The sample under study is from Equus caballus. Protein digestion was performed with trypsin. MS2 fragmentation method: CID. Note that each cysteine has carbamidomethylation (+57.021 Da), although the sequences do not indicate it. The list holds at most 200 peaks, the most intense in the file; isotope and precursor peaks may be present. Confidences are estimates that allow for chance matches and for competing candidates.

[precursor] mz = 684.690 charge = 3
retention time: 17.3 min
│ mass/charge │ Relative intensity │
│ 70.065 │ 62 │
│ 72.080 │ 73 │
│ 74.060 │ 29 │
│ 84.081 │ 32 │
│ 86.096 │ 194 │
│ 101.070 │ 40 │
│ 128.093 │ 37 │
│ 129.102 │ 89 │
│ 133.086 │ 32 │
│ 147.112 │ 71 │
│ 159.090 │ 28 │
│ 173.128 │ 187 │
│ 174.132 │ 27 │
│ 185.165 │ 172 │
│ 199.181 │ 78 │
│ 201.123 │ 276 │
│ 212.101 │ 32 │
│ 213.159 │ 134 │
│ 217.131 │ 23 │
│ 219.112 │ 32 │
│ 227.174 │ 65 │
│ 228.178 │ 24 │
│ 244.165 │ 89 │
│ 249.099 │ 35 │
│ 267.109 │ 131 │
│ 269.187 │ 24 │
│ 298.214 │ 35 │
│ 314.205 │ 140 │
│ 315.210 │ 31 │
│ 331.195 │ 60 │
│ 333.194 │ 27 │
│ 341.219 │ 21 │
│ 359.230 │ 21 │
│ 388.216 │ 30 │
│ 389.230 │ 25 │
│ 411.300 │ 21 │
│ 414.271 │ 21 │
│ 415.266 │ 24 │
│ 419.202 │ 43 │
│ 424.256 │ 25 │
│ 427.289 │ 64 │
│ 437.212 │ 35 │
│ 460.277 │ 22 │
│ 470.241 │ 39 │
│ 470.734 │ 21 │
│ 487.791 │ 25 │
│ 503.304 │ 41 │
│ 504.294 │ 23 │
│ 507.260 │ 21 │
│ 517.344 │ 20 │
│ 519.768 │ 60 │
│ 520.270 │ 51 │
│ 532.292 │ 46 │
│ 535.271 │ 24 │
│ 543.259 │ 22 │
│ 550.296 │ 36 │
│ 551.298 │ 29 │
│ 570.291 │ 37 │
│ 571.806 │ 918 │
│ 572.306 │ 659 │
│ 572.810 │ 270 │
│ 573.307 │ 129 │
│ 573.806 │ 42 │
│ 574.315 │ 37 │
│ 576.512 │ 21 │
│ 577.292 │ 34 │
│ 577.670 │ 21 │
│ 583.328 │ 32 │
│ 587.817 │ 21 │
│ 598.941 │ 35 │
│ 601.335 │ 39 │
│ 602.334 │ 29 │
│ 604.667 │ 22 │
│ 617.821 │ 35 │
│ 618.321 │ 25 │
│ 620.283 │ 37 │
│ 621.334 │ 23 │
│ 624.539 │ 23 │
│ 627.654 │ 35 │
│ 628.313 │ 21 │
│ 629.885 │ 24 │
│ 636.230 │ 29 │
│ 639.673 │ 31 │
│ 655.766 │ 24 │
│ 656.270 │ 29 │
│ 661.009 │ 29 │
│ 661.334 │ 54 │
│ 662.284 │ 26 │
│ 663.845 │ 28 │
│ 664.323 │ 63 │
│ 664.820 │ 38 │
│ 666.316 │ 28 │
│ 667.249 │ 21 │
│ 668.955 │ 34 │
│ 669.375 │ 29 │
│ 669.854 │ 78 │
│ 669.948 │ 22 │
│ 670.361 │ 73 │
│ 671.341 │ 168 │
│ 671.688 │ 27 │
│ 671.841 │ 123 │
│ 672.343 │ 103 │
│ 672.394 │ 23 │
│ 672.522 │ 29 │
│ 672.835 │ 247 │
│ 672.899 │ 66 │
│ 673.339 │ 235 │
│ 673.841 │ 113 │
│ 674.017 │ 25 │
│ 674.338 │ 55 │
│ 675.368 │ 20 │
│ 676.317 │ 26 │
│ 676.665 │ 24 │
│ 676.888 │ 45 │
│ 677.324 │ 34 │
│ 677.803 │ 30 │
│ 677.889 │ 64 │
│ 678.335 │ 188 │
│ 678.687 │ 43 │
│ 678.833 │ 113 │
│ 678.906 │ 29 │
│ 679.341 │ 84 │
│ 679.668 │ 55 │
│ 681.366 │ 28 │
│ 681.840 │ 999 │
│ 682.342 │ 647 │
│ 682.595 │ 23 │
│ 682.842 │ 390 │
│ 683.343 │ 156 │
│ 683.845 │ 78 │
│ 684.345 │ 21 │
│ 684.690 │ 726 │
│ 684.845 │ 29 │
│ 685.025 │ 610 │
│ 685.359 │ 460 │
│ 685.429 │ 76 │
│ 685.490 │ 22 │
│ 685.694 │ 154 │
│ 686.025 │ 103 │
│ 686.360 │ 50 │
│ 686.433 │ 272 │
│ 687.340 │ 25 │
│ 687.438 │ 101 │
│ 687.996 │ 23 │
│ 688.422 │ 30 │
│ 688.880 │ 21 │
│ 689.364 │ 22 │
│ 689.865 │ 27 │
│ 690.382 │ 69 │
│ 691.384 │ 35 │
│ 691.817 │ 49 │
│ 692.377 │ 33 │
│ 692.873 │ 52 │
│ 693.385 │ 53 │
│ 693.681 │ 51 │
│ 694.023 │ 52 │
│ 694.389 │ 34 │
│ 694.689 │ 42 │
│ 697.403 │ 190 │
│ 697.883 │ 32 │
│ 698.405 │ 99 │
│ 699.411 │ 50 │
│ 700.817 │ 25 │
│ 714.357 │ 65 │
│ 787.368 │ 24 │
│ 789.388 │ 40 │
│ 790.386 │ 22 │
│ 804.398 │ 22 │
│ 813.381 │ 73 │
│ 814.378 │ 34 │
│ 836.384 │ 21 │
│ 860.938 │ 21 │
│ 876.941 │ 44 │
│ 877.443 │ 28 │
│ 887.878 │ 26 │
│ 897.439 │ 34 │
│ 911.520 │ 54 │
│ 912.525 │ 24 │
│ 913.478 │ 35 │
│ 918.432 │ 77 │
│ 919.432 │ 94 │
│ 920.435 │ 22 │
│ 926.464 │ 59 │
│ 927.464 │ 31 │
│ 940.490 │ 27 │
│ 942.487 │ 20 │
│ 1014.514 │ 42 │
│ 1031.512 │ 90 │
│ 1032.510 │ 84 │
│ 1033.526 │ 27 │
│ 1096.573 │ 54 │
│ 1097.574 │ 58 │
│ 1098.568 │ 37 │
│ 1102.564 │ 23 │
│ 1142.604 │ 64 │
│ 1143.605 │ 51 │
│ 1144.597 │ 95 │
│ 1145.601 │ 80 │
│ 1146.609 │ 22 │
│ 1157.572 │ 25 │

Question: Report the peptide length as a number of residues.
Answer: Number of residues: 18.

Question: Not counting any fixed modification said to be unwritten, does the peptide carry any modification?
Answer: Nope.

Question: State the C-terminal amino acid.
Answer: K = lysine.

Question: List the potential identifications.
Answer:
- ATKFEHPQVTTDPPGLWK 0.99

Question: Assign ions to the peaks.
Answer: 147.11 [y1]; 74.06 [y1²⁺]; 333.19 [y2]; 503.30 [y4]; 697.40 [y6]; 913.48 [y8]; 1014.51 [y9]; 621.33 [y11²⁺]; 669.85 [y12²⁺]; 940.49 [y16²⁺]; 661.01 [y17³⁺]; 577.29 [b5]; 714.36 [b6]; 470.24 [b8²⁺]; 519.77 [b9²⁺]; 570.29 [b10²⁺]; 678.34 [b12²⁺]; 129.10 [y1-H2O]; 583.33 [y5-NH3]; 1096.57 [y10-NH3]; 661.33 [y12-NH3²⁺]; 686.36 [a6]; 678.69 [p-H2O³⁺]; 684.69 [p³⁺]; 70.07 [imm. P]; 72.08 [imm. V]; 84.08 [imm. K-NH3]; 86.10 [imm. L/I]; 101.07 [imm. Q]; 159.09 [imm. W]; 520.27 [b9²⁺ M+1]; 670.36 [y12²⁺ M+1]; 678.83 [b12²⁺ M+1]; 679.34 [b12²⁺ M+2]; 685.03 [p³⁺ M+1]; 685.36 [p³⁺ M+2]; 685.69 [p³⁺ M+3]; 698.41 [y6 M+1]; 699.41 [y6 M+2]; 1097.57 [y10-NH3 M+1]; 1098.57 [y10-NH3 M+2]